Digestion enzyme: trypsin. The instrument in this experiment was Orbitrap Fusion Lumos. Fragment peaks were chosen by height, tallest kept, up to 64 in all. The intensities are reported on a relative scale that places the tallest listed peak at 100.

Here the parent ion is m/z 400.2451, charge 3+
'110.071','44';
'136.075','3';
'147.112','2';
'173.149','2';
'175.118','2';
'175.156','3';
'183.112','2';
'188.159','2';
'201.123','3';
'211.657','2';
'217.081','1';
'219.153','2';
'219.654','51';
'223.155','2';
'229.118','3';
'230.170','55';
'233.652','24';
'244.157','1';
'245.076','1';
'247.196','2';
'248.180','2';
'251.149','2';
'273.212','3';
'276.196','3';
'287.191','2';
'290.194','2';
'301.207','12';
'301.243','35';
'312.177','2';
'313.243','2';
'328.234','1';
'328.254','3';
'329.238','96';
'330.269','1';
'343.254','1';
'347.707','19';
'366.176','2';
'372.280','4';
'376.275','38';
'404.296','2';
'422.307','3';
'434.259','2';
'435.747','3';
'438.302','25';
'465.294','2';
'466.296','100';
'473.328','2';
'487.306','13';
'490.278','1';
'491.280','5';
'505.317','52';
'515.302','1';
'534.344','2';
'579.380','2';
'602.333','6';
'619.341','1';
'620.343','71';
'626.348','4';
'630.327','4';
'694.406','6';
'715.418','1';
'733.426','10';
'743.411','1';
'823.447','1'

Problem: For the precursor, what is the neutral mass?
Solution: Computed: 1197.713 Da. Method: (m/z − 1.00728) × 3.

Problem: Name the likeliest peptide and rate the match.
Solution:
1. [TMT6plex]-AAPQPEK[TMT6plex]	strong, 95%

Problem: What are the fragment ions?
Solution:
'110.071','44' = unknown;
'136.075','3' = unknown;
'147.112','2' = unknown;
'173.149','2' = unknown;
'175.118','2' = unknown;
'175.156','3' = unknown;
'183.112','2' = unknown;
'188.159','2' = unknown;
'201.123','3' = unknown;
'211.657','2' = unknown;
'217.081','1' = unknown;
'219.153','2' = unknown;
'219.654','51' = unknown;
'223.155','2' = unknown;
'229.118','3' = unknown;
'230.170','55' = whole tag;
'233.652','24' = unknown;
'244.157','1' = y2-H2O++;
'245.076','1' = unknown;
'247.196','2' = unknown;
'248.180','2' = unknown;
'251.149','2' = unknown;
'273.212','3' = a1;
'276.196','3' = unknown;
'287.191','2' = unknown;
'290.194','2' = unknown;
'301.207','12' = b1;
'301.243','35' = unknown;
'312.177','2' = unknown;
'313.243','2' = unknown;
'328.234','1' = unknown;
'328.254','3' = unknown;
'329.238','96' = unknown;
'330.269','1' = unknown;
'343.254','1' = unknown;
'347.707','19' = unknown;
'366.176','2' = unknown;
'372.280','4' = unknown;
'376.275','38' = y1;
'404.296','2' = unknown;
'422.307','3' = unknown;
'434.259','2' = unknown;
'435.747','3' = unknown;
'438.302','25' = unknown;
'465.294','2' = unknown;
'466.296','100' = unknown;
'473.328','2' = unknown;
'487.306','13' = y2-H2O;
'490.278','1' = unknown;
'491.280','5' = unknown;
'505.317','52' = y2;
'515.302','1' = unknown;
'534.344','2' = unknown;
'579.380','2' = unknown;
'602.333','6' = unknown;
'619.341','1' = unknown;
'620.343','71' = unknown;
'626.348','4' = unknown;
'630.327','4' = unknown;
'694.406','6' = b5;
'715.418','1' = unknown;
'733.426','10' = unknown;
'743.411','1' = unknown;
'823.447','1' = b6

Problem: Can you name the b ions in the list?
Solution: b1, b5 and b6.

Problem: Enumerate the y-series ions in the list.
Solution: y1 and y2.